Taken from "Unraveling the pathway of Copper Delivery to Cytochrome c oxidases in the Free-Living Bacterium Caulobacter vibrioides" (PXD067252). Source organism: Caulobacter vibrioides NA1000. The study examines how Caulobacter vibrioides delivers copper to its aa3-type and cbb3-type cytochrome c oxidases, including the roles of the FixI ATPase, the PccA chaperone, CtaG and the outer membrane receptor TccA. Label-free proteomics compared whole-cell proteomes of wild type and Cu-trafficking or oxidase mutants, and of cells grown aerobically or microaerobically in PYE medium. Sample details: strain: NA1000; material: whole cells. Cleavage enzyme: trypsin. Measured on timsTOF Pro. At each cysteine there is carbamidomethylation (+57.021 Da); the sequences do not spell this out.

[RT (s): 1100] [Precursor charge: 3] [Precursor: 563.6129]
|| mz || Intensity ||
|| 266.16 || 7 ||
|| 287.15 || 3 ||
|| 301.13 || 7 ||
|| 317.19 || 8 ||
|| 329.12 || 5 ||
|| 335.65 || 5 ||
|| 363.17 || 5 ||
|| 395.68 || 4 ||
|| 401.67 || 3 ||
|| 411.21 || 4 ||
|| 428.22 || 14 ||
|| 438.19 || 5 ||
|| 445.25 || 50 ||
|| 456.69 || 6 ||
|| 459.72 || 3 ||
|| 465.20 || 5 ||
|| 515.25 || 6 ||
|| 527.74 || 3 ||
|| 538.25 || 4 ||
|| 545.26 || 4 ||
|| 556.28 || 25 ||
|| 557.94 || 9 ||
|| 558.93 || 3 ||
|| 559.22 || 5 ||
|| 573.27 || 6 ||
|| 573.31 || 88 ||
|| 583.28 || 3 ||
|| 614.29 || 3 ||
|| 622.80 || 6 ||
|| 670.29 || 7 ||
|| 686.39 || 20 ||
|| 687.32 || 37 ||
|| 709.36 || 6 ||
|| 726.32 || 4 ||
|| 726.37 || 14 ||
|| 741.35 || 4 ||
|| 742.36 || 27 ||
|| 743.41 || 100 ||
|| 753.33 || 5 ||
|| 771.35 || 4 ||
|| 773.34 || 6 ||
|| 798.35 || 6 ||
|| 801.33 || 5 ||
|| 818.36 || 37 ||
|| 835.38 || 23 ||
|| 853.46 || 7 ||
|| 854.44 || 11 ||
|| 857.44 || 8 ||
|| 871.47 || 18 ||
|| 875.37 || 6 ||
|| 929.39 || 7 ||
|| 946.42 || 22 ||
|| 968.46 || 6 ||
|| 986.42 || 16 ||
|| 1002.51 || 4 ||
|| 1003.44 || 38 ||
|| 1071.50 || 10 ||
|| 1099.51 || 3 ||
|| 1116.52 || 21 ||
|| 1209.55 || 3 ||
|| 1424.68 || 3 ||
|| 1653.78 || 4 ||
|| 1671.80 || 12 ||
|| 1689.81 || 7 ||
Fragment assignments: 317.19 is y3 +AAR, 445.25 is y4 +Q, 573.31 is y5 +Q, 686.39 is y6 +L, 743.41 is y7 +G, 871.47 is y8 +Q, 1002.51 is y9 +M, 266.16 is b2 +KH, 573.27 is b5 +YSG, 687.32 is b6 +N, 818.36 is b7 +M, 946.42 is b8 +Q, 1003.44 is b9 +G, 1116.52 is b10 +L, 622.80 is b11²⁺ +Q, 428.22 is y4-NH3, 556.28 is y5-NH3, 854.44 is y8-NH3, 411.21 is b3-H2O, 670.29 is b6-NH3, 335.65 is b6-NH3²⁺, 801.33 is b7-NH3, 929.39 is b8-NH3, 465.20 is b8-NH3²⁺, 986.42 is b9-NH3, 1099.51 is b10-NH3, 614.29 is b11-NH3²⁺, 557.94 is precursor-NH3³⁺, 301.13 is int. HY
ID: KHYSGNMQGLQQAAR
Match confidence: 99%
Chemical formula: C70H113N25O22S | Monoisotopic mass: 1687.8213 Da | Precursor error: -2.6 ppm | Explained intensity: 72% | Backbone bonds with an ion: 9 of 14 | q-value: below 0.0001 | Protein: Thiol-disulfide isomerase and thioredoxin (CCNA_00220, A0A0H3C425) | Organism: Caulobacter vibrioides | Neutral mass: 1687.817 Da | Order taken from the database: K1-H2, Y3-G5, A13-R15